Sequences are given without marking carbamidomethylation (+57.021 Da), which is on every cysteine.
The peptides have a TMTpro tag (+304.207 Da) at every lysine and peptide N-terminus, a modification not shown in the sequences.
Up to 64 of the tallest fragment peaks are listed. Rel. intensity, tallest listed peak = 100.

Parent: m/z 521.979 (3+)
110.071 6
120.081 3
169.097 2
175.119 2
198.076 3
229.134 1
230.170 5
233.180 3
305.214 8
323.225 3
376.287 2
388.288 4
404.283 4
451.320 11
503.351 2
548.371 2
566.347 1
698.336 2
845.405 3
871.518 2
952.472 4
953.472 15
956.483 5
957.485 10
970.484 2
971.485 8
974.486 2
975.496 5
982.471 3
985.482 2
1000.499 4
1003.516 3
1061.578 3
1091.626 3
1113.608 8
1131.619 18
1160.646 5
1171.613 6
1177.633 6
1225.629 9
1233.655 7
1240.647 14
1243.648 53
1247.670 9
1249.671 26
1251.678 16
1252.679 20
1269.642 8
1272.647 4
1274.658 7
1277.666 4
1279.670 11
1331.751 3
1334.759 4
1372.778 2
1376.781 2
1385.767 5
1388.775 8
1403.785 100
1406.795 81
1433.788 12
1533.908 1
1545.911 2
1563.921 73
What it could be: none found

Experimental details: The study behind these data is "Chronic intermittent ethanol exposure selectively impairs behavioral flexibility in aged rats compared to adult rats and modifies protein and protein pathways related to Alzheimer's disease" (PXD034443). The sample was sourced from Rattus norvegicus. Sample conditions: material: hippocampus; time: aged (70 weeks old at start); tmt mix: ethanol gavage and water gavage rats; fraction: 8. enzyme=trypsin. Instrument for these spectra: Q Exactive HF.